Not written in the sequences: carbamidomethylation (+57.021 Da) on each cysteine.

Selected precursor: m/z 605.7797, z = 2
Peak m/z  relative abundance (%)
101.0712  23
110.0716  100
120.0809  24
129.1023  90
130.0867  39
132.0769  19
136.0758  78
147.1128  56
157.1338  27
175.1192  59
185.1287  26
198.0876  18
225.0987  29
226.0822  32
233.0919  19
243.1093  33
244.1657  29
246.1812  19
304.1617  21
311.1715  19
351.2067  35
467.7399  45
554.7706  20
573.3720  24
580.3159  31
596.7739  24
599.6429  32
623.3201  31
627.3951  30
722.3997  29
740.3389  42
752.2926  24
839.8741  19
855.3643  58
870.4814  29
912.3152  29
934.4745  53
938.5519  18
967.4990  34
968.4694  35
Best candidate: QNIDCGGGYVK (99%)
PTMs: only the fixed ones
Molecular formula: C50H79N15O18S
Explained intensity: 40%
Bonds covered: 6 of 10
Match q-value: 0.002
Precursor neutral mass: 1209.545 Da
Termini: one end was not made by the enzyme
Order taken from the database: Q1-N2, G6-Y9
Labelled peaks: 129.10 y1-18 | 136.08 immonium Y | 855.36 y8 | 147.11 y1 | 740.34 y7 | 130.09 y1-17 | 243.11 b2 | 226.08 b2-17 | 580.32 y6 | 225.10 b2-18 | 596.77 p-18^2 | 101.07 a1 | 246.18 y2

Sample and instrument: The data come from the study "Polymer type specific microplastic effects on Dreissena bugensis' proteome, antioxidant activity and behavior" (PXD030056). The sample material stems from Dreissena rostriformis bugensis. Experimental condition: material: digestive gland. Cleavage enzyme: trypsin. Source instrument: Q Exactive HF-X.